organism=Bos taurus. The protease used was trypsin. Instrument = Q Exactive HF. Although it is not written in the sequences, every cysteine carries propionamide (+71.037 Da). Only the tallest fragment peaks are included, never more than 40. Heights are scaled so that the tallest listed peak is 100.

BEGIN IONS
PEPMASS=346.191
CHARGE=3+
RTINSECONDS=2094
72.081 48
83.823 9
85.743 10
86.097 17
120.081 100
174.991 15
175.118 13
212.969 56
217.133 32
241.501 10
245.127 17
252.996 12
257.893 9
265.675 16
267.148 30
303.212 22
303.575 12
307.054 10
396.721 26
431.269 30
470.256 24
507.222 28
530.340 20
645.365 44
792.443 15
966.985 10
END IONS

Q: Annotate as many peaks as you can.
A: 120.081 is immonium F | 72.081 is immonium V | 645.365 is y5 | 217.133 is a2 | 431.269 is y3 | 507.222 is b4 | 396.721 is y6^2 | 470.256 is y7^2 | 303.212 is y2 | 530.340 is y4 | 245.127 is b2 | 265.675 is y4^2 | 792.443 is y6 | 175.118 is y1

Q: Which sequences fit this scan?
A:
#1 PFFDVQKR: 0.99

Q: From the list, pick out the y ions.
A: y1, y2, y3, y4, y5, y6 and y7.